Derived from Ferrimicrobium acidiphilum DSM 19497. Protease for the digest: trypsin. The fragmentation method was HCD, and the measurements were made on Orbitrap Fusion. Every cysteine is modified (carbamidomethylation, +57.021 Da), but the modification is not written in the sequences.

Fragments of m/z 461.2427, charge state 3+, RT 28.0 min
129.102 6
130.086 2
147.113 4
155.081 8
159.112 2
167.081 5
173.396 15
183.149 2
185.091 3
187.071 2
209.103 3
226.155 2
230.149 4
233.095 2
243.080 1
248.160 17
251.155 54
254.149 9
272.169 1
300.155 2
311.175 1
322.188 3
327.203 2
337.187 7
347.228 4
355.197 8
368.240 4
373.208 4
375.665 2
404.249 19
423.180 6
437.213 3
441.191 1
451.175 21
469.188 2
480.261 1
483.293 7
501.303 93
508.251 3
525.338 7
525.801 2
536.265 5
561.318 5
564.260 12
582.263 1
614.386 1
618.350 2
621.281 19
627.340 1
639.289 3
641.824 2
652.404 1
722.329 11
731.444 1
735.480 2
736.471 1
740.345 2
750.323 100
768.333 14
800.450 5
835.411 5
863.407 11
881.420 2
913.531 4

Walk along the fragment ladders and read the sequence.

Precursor (3+) at m/z 461.2427: neutral mass 1380.706 Da.

In the y series, reading runs from the C-terminus and begins at water plus a proton (19.018):
y1 147.113: +128.095 = K
y2 248.160: +101.047 = T
y3 347.228: +99.068 = V
y4 404.249: +57.021 = G
y5 501.303: +97.054 = P
y6 614.386: +113.083 = L/I
y ion 800.450: +186.064 = a gap that fits W, or A + D, or E + G (order open)
y ion 913.531: +113.081 = L/I
From the last y ion to the intact peptide (MH+): 468.18 = a gap of unknown composition

b series, N-terminal residue first, counted from a proton (1.007):
b ion 469.188: +468.181 = a gap of unknown composition
b ion 639.289: +170.101 = a gap that fits A + V, or G + L/I (order open)
b ion 768.333: +129.044 = E
b ion 881.420: +113.087 = L/I

b 639.289 plus y 800.450 differs from the neutral mass plus two protons by 57.02 = G

Combined: <468.181>LGELPGVTK. These steps give only the mass of each gap. L is written for L/I.

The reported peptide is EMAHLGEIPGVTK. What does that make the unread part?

468.181: EMAH, 468.179 by calculation
Its calculated mass is 1380.707 Da, and the precursor gives 1380.706.

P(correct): 0.99
Matched peaks: 129.102: y1-H2O, 130.086: y1-NH3, 147.113: y1, 155.081: PG internal, 187.071: GE internal, 209.103: AH internal, 230.149: y2-H2O, 233.095: a2, 243.080: b2-H2O, 248.160: y2, 251.155: y5++, 254.149: PGV internal, 300.155: LGE internal, 322.188: AHL internal, 347.228: y3, 355.197: PGVT internal, 375.665: b7-H2O++, 404.249: y4, 437.213: HLGE internal, 441.191: a4, 451.175: b4-H2O, 469.188: b4, 483.293: y5-H2O, 501.303: y5, 525.801: y10++, 561.318: y11++, 564.260: b5-H2O, 614.386: y6, 621.281: b6-H2O, 639.289: b6, 750.323: b7-H2O, 768.333: b7, 800.450: y8, 863.407: b8-H2O, 881.420: b8, 913.531: y9